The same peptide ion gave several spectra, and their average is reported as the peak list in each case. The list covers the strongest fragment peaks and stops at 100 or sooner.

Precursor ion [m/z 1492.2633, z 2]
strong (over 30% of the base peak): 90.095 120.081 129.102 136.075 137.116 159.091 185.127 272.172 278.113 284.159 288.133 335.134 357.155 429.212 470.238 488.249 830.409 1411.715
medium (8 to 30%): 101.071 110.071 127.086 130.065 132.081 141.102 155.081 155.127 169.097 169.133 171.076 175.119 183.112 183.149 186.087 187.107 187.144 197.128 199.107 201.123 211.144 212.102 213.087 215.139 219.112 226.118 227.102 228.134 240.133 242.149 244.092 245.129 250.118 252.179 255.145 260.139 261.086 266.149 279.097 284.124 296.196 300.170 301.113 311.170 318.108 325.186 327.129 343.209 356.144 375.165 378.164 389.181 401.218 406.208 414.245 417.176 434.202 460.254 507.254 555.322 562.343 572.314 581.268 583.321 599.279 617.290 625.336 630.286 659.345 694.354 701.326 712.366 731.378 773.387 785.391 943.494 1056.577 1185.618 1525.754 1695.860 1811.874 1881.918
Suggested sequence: ISTWLELMKADGINPEELLGNSSAAAPR
Confidence: near certain, 99%
Molecular formula: C130H211N35O43S
Calculated monoisotopic mass: 2982.5121 Da
Backbone bonds with an ion: 17 of 27
Order taken from the database: I1-S2, T3-W4, L5-K9, A10-D11, G12-I13, P15-E16, S23-A24
Peak annotations:
159.091,imm W
175.119,y1
183.112,b2-H2O
201.123,b2
240.133,internal AAP
244.092,internal ADG
255.145,y2-NH3
272.172,y2
284.159,b3-H2O
311.170,internal AAAP
325.186,internal INP
343.209,y3
356.144,internal PEE
357.155,internal STW-H2O
375.165,internal STW
401.218,internal TWL
414.245,y4
429.212,internal WLE
460.254,a4
470.238,b4-H2O
488.249,b4
572.314,y6
583.321,b5-H2O
659.345,y7
712.366,b6-H2O
773.387,y8
830.409,y9
943.494,y10
1056.577,y11
1185.618,y12
1411.715,y14
1525.754,y15
1695.860,y17
1881.918,y19

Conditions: The specimen is from Escherichia coli. Precursors were fragmented using HCD.